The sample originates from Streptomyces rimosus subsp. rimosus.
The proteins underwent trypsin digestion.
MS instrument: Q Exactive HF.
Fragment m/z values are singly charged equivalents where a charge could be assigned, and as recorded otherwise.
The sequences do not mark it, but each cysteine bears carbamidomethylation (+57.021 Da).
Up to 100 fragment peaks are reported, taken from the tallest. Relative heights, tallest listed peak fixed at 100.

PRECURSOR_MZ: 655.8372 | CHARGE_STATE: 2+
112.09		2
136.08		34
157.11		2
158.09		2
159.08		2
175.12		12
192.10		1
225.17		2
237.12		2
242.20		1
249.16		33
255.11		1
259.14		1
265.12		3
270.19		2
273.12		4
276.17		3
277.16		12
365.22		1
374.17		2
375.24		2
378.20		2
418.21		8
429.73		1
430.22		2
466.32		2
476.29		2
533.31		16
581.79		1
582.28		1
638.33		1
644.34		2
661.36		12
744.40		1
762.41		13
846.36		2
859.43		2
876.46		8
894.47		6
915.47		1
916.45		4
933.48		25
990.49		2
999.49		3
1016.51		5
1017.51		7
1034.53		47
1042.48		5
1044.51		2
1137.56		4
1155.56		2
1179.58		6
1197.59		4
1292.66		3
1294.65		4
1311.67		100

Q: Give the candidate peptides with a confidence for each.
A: LYTGNTQGTVTR
Match probability: 99%

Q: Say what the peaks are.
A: immonium R-NH3 (112.09), immonium Y (136.08), y1-H2O (157.11), y1-NH3 (158.09), int(TG) (159.08), y1 (175.12), int(YT-CO) (237.12), a2 (249.16), int(TGN-H2O) (255.11), int(YT) (265.12), int(TGN) (273.12), y2 (276.17), b2 (277.16), int(TGNT) (374.17), y3 (375.24), b3 (378.20), y8-H2O(2+) (429.73), y8-NH3(2+) (430.22), y4 (476.29), y5 (533.31), y6-NH3 (644.34), y6 (661.36), y7-H2O (744.40), y7 (762.41), y8-NH3 (859.43), y8 (876.46), y9-H2O (915.47), y9-NH3 (916.45), y9 (933.48), y10-H2O (1016.51), b10-H2O (1017.51), y10 (1034.53), y11-H2O (1179.58), y11 (1197.59)

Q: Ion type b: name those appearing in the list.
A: b2 and b3.